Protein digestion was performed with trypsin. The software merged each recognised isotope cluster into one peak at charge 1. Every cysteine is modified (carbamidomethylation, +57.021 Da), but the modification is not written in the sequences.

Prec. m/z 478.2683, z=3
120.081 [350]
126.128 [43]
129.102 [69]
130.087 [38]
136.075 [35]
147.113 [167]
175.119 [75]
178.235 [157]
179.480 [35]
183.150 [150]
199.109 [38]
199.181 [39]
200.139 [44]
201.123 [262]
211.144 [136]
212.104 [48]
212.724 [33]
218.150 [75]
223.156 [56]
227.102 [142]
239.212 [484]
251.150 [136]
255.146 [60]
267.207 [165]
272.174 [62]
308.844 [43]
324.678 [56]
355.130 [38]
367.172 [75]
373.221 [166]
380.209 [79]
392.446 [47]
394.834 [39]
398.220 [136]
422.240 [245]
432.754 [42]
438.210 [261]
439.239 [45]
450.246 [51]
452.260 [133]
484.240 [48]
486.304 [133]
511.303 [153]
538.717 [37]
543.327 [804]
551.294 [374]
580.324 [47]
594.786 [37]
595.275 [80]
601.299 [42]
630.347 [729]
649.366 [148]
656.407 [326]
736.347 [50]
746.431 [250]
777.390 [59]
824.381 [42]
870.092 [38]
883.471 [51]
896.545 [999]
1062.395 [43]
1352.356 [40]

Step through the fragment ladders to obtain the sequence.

The precursor at m/z 478.2683, charge 3+, has a neutral mass of 1431.783 Da.

Reading the y ions from the C-terminus, with water plus a proton (19.018) as the start:
y1 175.119: +156.101 = R
y2 272.174: +97.055 = P
y3 373.221: +101.047 = T
y4 486.304: +113.083 = L/I
y5 543.327: +57.023 = G
y6 656.407: +113.080 = L/I
From the final y ion to the whole peptide (MH+): 776.38 = a gap (residues unknown)

Reading from the N-terminal end, the b series starts at a proton (1.007):
b 367.172: +366.165 = a gap (residues unknown)
b 438.210: +71.038 = A
b 551.294: +113.084 = L/I
b 777.390: +226.096 = a gap consistent with E + P

The steps fix [366.165 Da]AL[226.096 Da]LGLTPR, where a mass stands for residues that they leave open. Leu and Ile weigh the same, so both are written L.

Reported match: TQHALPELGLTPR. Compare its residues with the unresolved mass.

366.165: TQH, 366.165 by calculation
226.096: PE, 226.095 by calculation
Calculated mass 1431.783 Da; observed 1431.783 Da.

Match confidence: secure
Peak labels: 543.327 = y5, 630.347 = b6-H2O, 551.294 = b5, 656.407 = y6, 438.210 = b4, 373.221 = y3, 486.304 = y4, 175.119 = y1, 367.172 = b3, 272.174 = y2, 255.146 = y2-NH3, 777.390 = b7, 324.678 = b6 2+, 450.246 = internal QHAL, 212.104 = b2-H2O, 432.754 = y8-H2O 2+